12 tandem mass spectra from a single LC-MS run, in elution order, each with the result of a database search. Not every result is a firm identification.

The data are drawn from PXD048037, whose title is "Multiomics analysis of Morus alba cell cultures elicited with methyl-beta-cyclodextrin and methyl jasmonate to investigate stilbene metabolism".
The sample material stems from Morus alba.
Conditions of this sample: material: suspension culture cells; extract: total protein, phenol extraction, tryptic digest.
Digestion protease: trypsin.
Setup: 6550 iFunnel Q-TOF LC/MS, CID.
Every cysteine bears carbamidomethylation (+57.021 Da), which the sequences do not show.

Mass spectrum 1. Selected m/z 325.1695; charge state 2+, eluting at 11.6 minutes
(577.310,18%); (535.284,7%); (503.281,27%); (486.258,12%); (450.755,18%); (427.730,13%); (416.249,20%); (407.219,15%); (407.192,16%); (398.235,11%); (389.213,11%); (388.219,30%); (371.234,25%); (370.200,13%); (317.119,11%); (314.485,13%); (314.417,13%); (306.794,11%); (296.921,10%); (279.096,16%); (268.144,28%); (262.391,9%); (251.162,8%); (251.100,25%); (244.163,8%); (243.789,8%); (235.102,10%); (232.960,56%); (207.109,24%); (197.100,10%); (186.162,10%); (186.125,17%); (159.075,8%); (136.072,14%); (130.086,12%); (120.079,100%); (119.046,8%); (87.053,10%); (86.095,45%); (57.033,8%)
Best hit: GGFPSGK
Confidence: 0.75
What each peak is:
immonium F 120.079
y1-NH3 130.086
y2-H2O 186.125
y5 2+ 268.144
y4 388.219
y5 535.284

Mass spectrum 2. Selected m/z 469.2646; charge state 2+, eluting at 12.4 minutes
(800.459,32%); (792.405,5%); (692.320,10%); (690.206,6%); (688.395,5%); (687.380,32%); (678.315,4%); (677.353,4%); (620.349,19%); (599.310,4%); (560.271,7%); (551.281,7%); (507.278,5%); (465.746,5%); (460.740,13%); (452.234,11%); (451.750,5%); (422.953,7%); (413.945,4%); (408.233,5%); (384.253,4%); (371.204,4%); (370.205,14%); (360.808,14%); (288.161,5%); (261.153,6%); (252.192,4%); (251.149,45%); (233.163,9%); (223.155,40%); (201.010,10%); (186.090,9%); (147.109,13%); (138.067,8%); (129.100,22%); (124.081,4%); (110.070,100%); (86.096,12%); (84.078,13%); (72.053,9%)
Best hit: HIANLAGNK
Confidence: 0.99
Bonds covered: 4 of 8
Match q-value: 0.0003
What each peak is:
immonium L/I 86.096
immonium H 110.070
y1-H2O 129.100
a2 223.155
b2 251.149
y2 261.153
int(ANLA) 370.205
y4-H2O 371.204
y6-NH3 599.310
b6 620.349
y7 687.380
y8 800.459

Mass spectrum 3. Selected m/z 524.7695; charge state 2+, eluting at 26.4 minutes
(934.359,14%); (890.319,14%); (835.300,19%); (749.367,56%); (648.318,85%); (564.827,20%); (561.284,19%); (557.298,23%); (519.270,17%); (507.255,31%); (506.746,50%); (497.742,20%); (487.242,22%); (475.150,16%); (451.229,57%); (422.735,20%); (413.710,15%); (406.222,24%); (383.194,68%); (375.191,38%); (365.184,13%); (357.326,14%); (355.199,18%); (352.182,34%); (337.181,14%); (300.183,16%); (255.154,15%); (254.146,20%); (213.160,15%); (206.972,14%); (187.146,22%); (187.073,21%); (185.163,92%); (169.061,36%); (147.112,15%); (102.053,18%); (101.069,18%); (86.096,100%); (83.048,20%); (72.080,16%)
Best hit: EGLTSDEGIK
Confidence: 0.90
Bonds covered: 5 of 9
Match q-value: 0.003
What each peak is:
immonium L/I 86.096
y1 147.112
b2-H2O 169.061
b2 187.073
y7 2+ 375.191
b4-H2O 383.194
y9-H2O 2+ 451.229
y5 561.284
y6 648.318
y7 749.367

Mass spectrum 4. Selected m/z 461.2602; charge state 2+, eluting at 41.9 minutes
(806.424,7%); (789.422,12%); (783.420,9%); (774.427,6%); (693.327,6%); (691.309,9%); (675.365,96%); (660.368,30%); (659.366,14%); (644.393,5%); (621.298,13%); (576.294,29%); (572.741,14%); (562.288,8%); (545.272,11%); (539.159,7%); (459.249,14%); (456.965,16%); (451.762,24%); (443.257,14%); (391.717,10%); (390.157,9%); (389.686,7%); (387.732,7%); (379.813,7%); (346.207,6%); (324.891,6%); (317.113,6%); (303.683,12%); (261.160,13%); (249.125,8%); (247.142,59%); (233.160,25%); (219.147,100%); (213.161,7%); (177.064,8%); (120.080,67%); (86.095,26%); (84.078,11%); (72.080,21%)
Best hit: FVVDVAGSK
Confidence: 0.85
Bonds covered: 3 of 8
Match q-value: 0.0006
What each peak is:
immonium V 72.080
immonium F 120.080
a2 219.147
b2 247.142
b3 346.207
y5-H2O 443.257
y6 576.294
y7 675.365
y8 774.427

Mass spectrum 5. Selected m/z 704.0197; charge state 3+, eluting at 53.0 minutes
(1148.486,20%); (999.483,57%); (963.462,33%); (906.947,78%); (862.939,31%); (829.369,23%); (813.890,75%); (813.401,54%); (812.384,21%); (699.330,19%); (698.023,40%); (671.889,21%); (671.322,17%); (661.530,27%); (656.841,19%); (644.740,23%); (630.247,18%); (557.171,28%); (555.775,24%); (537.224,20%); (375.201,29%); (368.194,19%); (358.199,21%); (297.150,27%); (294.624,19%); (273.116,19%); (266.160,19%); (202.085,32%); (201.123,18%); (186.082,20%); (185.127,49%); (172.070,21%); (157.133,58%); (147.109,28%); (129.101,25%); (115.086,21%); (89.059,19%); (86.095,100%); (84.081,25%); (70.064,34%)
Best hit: LANSVDLNSLRDPQPDAER
Confidence: 0.90
Bonds covered: 6 of 18
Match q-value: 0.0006
What each peak is:
immonium P 70.064
immonium L/I 86.095
a2 157.133
b2 185.127
int(ANS) 273.116
b4-H2O 368.194
y3 375.201
prec-H2O 3+ 698.023
y12 2+ 699.330
y7 812.384
y14 2+ 813.401
y15 2+ 862.939
y17 2+ 963.462

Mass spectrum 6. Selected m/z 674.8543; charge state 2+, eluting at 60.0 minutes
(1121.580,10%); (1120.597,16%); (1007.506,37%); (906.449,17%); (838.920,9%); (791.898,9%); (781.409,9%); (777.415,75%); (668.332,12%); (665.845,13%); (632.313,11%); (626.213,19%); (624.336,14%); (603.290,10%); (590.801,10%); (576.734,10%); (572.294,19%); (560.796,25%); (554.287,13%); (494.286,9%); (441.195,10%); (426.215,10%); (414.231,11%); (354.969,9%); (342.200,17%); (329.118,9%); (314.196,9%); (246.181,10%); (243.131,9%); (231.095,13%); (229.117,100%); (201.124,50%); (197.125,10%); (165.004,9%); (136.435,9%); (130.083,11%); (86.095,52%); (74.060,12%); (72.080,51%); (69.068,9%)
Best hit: VEITEPADFTVK
Confidence: 0.90
Bonds covered: 5 of 11
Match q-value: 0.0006
What each peak is:
immonium V 72.080
immonium T 74.060
immonium L/I 86.095
a2 201.124
b2 229.117
y2 246.181
b3 342.200
b5-H2O 554.287
y10 2+ 560.796
b5 572.294
prec-H2O 2+ 665.845
y7 777.415
y8 906.449
y9 1007.506
y10 1120.597

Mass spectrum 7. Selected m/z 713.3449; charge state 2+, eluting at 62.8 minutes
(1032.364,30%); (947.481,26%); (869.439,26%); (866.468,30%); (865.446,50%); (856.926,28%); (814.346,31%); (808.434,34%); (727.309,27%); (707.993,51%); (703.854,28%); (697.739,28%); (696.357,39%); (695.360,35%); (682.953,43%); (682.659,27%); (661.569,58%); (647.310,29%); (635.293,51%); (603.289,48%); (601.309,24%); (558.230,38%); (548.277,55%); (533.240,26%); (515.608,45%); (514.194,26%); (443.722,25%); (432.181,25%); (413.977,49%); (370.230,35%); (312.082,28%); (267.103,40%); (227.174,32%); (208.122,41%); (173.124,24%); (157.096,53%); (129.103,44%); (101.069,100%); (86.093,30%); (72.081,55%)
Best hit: GVQM[Oxidation]EGLFWGASK
Confidence: 0.90
Bonds covered: 6 of 12
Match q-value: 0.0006
What each peak is:
immonium V 72.081
immonium L/I 86.093
immonium Q 101.069
a2 129.103
b2 157.096
b4 432.181
y5 548.277
y11 2+ 635.293
y6 695.360
y7 808.434
y8 865.446

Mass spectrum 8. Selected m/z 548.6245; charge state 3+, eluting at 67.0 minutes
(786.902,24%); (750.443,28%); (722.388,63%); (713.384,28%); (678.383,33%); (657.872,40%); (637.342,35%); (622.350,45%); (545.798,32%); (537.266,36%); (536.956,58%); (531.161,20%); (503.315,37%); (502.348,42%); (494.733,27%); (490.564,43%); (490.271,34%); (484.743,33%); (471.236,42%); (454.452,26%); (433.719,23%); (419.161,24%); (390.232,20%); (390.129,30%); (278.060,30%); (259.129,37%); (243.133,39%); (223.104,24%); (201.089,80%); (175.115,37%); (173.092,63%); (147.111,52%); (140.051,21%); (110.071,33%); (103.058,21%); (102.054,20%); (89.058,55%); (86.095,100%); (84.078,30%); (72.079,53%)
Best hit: AEEAHKDLLEIFTK
Confidence: 0.90
Bonds covered: 7 of 13
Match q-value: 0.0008
What each peak is:
immonium L/I 86.095
immonium E 102.054
immonium H 110.071
y1 147.111
a2 173.092
b2 201.089
y10 2+ 622.350
y5 637.342
y11 2+ 657.872
y12-H2O 2+ 713.384
y12 2+ 722.388
y6 750.443
y13 2+ 786.902

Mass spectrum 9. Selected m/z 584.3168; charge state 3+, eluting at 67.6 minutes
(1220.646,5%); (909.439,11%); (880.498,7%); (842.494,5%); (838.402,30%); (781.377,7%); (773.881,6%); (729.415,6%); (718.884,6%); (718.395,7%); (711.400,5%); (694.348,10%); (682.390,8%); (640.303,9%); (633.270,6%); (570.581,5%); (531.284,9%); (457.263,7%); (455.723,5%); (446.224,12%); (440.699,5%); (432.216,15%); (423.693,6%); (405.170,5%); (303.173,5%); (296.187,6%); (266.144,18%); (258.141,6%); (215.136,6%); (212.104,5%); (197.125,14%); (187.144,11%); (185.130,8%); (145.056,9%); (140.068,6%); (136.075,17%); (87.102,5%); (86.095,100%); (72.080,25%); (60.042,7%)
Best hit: ITVLGTSGLAGSYVEQR
Confidence: 0.99
Bonds covered: 9 of 16
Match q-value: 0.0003
What each peak is:
immonium V 72.080
immonium L/I 86.095
immonium Y 136.075
a2 187.144
b2-H2O 197.125
b2 215.136
int(SGL) 258.141
y4 2+ 266.144
y2 303.173
y3 432.216
y8-H2O 2+ 446.224
y4 531.284
y5 694.348
b8-H2O 711.400
b8 729.415
y6 781.377
y7 838.402
b9 842.494
y8 909.439
b13 1220.646

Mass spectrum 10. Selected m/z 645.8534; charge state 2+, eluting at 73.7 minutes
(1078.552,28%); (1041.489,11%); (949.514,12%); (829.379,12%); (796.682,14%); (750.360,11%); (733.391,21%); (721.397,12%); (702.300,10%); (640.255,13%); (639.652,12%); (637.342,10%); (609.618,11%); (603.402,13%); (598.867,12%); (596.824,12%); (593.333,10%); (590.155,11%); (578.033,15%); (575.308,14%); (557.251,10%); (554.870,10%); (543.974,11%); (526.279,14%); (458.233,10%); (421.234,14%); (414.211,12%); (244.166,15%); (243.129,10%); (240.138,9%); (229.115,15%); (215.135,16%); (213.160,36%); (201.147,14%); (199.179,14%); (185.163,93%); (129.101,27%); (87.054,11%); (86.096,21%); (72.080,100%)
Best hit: VIEDLQSALFR
Confidence: 0.90
Bonds covered: 4 of 10
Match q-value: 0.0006
What each peak is:
immonium V 72.080
immonium L/I 86.096
a2 185.163
b2 213.160
y5 593.333
prec-NH3 2+ 637.342
y6 721.397
y8 949.514
y9 1078.552

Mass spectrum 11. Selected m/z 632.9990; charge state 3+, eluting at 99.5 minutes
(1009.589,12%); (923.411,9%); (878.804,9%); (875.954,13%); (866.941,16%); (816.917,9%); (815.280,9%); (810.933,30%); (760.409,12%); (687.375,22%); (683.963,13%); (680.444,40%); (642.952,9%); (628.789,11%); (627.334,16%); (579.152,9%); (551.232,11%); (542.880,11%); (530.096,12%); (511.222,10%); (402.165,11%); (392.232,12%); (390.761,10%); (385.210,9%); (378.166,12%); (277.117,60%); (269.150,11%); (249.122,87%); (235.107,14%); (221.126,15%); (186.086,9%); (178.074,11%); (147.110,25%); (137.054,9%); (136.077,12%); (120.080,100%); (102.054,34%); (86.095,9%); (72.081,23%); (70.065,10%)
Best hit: FETFSFEETVAVLHLK
Confidence: 0.90
Bonds covered: 5 of 15
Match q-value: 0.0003
What each peak is:
immonium V 72.081
immonium L/I 86.095
immonium E 102.054
immonium F 120.080
y1 147.110
int(FS) 235.107
a2 249.122
b2 277.117
b3 378.166
y6 680.444
y13 2+ 760.409
y14 2+ 810.933
b15-H2O 2+ 866.941
y9 1009.589

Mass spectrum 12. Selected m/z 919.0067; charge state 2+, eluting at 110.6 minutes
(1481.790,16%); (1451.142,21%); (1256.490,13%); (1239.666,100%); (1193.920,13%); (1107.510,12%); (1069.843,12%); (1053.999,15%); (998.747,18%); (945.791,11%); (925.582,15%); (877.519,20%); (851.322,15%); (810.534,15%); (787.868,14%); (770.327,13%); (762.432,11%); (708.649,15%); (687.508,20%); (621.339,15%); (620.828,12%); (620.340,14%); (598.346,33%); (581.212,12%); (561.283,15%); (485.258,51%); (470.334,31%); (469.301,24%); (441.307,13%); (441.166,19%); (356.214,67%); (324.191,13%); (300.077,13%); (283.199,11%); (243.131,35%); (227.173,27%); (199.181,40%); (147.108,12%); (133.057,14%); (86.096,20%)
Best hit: LIELEPEDLEWPLLK
Confidence: 0.90
Bonds covered: 5 of 14
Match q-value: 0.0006
What each peak is:
immonium L/I 86.096
a2 199.181
b2 227.173
b3 356.214
a4 441.307
b4 469.301
y4 470.334
int(IELE) 485.258
b5 598.346
y10 2+ 620.340
y10 1239.666
y12 1481.790